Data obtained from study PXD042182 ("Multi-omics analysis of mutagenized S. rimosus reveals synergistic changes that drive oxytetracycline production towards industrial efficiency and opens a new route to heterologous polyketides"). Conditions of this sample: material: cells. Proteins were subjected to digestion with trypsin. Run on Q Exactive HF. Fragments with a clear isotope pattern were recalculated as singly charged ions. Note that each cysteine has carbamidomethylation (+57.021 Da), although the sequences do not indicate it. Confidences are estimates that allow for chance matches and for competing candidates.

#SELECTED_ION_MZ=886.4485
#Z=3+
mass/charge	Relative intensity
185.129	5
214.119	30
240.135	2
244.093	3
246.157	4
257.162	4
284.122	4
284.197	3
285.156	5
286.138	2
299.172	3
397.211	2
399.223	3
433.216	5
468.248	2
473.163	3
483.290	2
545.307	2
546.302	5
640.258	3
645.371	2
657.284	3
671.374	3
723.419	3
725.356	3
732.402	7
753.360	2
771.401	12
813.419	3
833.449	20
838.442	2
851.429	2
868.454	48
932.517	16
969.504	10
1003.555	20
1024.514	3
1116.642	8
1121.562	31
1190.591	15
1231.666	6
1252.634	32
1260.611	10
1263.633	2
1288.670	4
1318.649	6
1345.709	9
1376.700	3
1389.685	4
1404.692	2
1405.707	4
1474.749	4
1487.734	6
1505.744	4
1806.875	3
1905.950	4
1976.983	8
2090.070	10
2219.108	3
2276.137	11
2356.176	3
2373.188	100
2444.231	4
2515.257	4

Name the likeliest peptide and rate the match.
AAAAPGELAVRPGEDPWTPPEVAEAR, very high, 99%

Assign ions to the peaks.
| m/z | ion |
|---|---|
| 246.157 | y2 |
| 545.307 | y5 |
| 771.401 | y7 |
| 868.454 | y8 |
| 969.504 | y9 |
| 1252.634 | y11 |
| 1806.875 | y16 |
| 1905.950 | y17 |
| 1976.983 | y18 |
| 2090.070 | y19 |
| 2219.108 | y20 |
| 2276.137 | y21 |
| 2373.188 | y22 |
| 2444.231 | y23 |
| 2515.257 | y24 |
| 214.119 | b3 |
| 285.156 | b4 |
| 1405.707 | b15 |
| 851.429 | y8-NH3 |
| 2356.176 | y22-NH3 |
| 833.449 | b10-H2O |
| 257.162 | a4 |
| 185.129 | internal LA |
| 240.135 | internal AAP |
| 284.122 | internal PGE |
| 284.197 | internal LAV |
| 397.211 | internal PGEL |
| 468.248 | internal PGELA |

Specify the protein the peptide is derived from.
RNA polymerase-binding transcription factor DksA (dksA, A0ABY3Z8R8), residues 157 to 182.

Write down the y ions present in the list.
y2, y5, y7, y8, y9, y11, y16, y17, y18, y19, y20, y21, y22, y23 and y24.

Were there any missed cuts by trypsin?
Count: 0.

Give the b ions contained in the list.
b3, b4 and b15.